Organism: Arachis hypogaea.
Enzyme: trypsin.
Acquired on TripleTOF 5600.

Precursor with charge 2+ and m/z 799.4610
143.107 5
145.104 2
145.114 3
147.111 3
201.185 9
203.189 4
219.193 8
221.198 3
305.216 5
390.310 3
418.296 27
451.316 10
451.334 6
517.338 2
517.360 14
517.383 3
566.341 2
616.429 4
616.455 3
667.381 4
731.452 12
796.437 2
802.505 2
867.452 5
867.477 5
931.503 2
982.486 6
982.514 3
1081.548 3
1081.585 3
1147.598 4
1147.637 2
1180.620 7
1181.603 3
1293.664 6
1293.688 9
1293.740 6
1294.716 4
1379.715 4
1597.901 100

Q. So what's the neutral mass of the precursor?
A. Take the m/z, subtract 1.00728, multiply what remains by 2, and you get 1596.907 Da.

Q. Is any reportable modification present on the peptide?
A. Modified: yes (an iTRAQ 8-plex tag on the N-terminus and an iTRAQ 8-plex tag on K9).

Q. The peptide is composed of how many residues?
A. The peptide is 9 residues long.

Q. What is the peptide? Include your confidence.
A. (itraq8)-LVVDAETDK(itraq8), probability 99%

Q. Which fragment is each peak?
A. y1 451.316, y2 566.341, y3 667.381, y4 796.437, y5 867.477, y6 982.486, y7 1081.585, y8 1180.620, b1 418.296, b2 517.360, b3 616.429, b4 731.452, b5 802.505, b8 1147.598, a1 390.310